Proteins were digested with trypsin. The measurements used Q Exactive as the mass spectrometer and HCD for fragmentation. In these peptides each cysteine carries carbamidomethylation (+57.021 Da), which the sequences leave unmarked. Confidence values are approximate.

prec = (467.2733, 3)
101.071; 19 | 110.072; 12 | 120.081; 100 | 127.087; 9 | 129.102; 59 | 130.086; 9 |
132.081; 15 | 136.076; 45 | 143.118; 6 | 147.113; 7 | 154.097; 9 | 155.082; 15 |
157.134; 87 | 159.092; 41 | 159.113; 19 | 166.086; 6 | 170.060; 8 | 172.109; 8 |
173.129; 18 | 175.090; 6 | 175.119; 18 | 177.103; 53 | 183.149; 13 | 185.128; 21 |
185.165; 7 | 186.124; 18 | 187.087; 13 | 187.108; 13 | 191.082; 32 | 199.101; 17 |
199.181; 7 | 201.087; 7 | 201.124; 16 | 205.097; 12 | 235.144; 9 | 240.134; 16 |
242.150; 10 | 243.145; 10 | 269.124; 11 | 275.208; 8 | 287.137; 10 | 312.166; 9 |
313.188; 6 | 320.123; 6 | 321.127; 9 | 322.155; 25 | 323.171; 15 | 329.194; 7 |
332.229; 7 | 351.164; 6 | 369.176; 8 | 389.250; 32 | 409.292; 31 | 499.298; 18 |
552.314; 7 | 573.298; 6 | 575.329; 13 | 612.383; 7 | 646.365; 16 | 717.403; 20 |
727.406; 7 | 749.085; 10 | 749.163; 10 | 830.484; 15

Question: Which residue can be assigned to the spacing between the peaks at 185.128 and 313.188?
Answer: The gap is 128.060, which matches glutamine (Q), residue mass 128.059.

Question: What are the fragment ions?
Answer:
147.11	y1 +K
275.21	y2 +K
332.23	y3 +G
389.25	y4 +G
575.33	y5 +W
646.37	y6 +A
717.40	y7 +A
830.48	y8 +L
185.13	b2 +AL
313.19	b3 +Q
129.10	y1-H2O
130.09	y1-NH3
552.31	b6-H2O
157.13	a2
243.15	internal-GGK
269.12	internal-QAS-H2O
287.14	internal-QAS
101.07	imm(Q)
159.09	imm(W)

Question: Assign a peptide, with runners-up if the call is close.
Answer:
1. ALQASVLAAWGGKK, 0.99

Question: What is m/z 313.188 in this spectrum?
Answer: m/z 313.188 is assigned as b3, that is, the first 3 residues (ALQ), charge 1+.